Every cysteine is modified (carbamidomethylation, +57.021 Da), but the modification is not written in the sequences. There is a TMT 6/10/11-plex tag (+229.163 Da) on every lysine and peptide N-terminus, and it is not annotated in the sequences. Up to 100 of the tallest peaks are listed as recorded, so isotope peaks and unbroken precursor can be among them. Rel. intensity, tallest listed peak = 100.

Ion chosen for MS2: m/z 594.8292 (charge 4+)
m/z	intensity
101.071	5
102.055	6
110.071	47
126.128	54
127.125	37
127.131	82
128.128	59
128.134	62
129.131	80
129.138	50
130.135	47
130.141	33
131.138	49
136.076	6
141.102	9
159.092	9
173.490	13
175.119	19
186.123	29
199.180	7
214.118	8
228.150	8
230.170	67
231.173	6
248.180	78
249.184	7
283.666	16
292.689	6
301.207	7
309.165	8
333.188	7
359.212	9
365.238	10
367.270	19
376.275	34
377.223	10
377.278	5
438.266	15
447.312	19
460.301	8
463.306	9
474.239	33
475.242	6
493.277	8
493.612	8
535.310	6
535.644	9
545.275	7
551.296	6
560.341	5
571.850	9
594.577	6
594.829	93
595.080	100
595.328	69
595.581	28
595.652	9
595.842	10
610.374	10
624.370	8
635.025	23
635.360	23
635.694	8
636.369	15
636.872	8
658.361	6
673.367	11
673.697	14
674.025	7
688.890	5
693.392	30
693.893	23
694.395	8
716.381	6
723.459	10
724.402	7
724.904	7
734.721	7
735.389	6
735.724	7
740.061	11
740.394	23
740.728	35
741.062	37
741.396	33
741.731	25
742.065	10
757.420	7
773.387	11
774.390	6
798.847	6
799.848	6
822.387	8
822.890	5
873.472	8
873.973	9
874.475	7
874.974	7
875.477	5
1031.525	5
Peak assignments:
y1 376.275
y2^2+ 367.270
y4^2+ 460.301
y6^2+ 560.341
y7^2+ 624.370
y8^2+ 688.890
y10^3+ 535.310
y13^3+ 635.025
y14^3+ 673.367
b1 359.212
b2 474.239
b3 545.275
b4 658.361
b5 773.387
b13^2+ 822.387
parent^4+ 594.829
immonium Q 101.071
immonium E 102.055
whole tag 230.170
reporter 126.128
reporter 127.125
reporter 127.131
reporter 128.128
reporter 128.134
reporter 129.131
reporter 129.138
reporter 130.135
reporter 130.141
reporter 131.138
whole tag iso1 231.173
y1 iso1 377.278
b2 iso1 475.242
y10^3+ iso1 535.644
parent^4+ iso1 595.080
parent^4+ iso2 595.328
parent^4+ iso3 595.581
y13^3+ iso1 635.360
y13^3+ iso2 635.694
y14^3+ iso1 673.697
b5 iso1 774.390
b13^2+ iso1 822.890
Ranked matches:
#1 EN[+0.9840]ALDRAEQAEADKK: 50%
#2 EN[+0.9840]AIDRAEQAEADKK: 50%
The I/L forms fit the peaks equally well.
Neutral mass: 2375.288 Da

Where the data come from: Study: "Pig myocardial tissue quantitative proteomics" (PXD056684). The sample comes from Sus scrofa domesticus. Recorded for this sample: strain: Large White; material: myocardial tissue. Digestion was done with trypsin. Fragmentation by HCD; spectra measured on Orbitrap Fusion.